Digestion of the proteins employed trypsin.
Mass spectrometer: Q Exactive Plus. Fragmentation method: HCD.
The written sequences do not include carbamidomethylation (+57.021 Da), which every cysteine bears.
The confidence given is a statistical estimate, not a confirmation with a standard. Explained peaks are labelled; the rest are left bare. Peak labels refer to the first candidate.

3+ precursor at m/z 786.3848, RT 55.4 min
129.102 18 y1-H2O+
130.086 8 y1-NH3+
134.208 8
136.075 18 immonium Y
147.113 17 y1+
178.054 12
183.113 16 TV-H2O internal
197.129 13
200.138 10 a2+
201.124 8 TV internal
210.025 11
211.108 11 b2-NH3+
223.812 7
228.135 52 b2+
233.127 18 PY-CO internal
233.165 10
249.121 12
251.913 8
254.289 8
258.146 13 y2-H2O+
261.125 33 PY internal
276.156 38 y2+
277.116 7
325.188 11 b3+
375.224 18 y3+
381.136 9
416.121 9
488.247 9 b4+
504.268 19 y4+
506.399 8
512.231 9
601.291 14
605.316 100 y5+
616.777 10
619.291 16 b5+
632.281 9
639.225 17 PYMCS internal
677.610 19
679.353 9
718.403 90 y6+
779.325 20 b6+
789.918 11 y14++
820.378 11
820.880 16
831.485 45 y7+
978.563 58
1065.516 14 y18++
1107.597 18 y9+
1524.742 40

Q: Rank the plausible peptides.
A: INPYMCSPSTVEFILTEVEK, probability 99%